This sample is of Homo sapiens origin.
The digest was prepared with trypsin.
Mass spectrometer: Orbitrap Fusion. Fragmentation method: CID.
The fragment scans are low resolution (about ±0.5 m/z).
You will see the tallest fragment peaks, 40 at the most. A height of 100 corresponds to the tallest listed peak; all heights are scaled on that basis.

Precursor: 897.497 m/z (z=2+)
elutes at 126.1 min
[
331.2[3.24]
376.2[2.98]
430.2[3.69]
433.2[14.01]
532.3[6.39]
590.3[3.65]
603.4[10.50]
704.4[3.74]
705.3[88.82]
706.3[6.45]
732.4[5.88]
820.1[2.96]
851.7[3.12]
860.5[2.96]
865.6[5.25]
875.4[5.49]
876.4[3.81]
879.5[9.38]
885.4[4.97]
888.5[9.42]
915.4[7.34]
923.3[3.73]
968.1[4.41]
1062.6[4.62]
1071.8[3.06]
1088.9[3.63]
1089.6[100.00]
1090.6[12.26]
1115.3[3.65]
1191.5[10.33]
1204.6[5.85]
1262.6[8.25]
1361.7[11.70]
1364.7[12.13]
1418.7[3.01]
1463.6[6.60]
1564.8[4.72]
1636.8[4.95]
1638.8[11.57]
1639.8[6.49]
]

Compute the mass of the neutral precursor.
(m/z − 1.00728) × 2 = 1792.979 Da.

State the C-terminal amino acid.
That is lysine (K).

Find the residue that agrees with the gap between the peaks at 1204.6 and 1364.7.
The gap comes to 160.1. The residue that fits is cysteine (C) with carbamidomethylation, residue mass 160.0.

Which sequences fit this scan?
[+229.1629]-TVC[+57.0215]DPLFEAVGK[+229.1629] - 99%

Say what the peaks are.
y1	376.2
y2	433.2
y3	532.3
y4	603.4
y5	732.4
y6	879.5
y8	1089.6
y9	1204.6
y10	1364.7
y11	1463.6
b1	331.2
b2	430.2
b3	590.3
b4	705.3
b6	915.4
b7	1062.6
b8	1191.5
b9	1262.6
b10	1361.7
b11	1418.7
p-H2O^2	888.5
b4 iso1	706.3
y8 iso1	1090.6

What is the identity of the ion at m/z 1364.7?
Peak at m/z 1364.7, assigned y10: the last 10 residues (CDPLFEAVGK), charge 1+.

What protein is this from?
Caveolin-1 (CAV1, Q03135), residues 154 to 165.